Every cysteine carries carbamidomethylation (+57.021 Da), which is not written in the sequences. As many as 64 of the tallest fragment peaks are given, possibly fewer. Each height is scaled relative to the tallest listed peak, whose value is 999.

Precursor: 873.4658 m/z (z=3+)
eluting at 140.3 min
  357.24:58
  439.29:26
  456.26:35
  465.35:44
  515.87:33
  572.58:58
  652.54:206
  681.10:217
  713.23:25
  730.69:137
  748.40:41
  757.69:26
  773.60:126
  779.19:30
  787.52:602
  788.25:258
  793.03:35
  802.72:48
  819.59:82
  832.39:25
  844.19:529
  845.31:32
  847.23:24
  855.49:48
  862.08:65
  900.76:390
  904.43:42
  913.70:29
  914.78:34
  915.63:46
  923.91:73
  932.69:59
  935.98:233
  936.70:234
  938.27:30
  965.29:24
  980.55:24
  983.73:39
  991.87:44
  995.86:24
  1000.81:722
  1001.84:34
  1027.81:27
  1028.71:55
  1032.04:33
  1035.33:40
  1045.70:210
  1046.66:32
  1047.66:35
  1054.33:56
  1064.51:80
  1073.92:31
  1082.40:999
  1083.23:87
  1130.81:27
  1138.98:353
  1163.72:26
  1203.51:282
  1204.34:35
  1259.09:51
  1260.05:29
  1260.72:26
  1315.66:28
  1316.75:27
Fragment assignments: 456.26 [b(4)]; 652.54 [y(11)^2+]; 681.10 [y(12)^2+]; 730.69 [y(13)^2+]; 748.40 [b(6)]; 773.60 [y(7)]; 787.52 [y(14)^2+]; 819.59 [b(7)]; 844.19 [y(15)^2+]; 900.76 [y(16)^2+]; 932.69 [b(8)]; 935.98 [y(17)^2+]; 1000.81 [y(18)^2+]; 1028.71 [b(9)-NH3]; 1045.70 [b(9) or b(18)^2+]; 1082.40 [y(19)^2+]; 1138.98 [y(20)^2+]; 1203.51 [y(21)^2+]
Candidate: VNELYEALLNVGCITRPFPTGVR, 0.99
Mods: only the fixed ones
Calculated monoisotopic mass: 2617.3686 Da
Matched intensity: 71%
Bonds covered: 12 of 22
Protein: Histidinol-phosphate aminotransferase (hisC, A6QF32)
Residues: 308-330
Precursor neutral mass: 2617.376 Da

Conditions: Sample: Staphylococcus aureus subsp. aureus str. Newman. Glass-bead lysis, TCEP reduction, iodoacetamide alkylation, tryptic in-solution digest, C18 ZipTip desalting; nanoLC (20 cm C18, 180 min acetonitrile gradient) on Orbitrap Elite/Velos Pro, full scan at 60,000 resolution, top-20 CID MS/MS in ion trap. Digestion enzyme: trypsin. The method of fragmentation was CID. Fragment masses are of low resolution, good to about 0.5 m/z.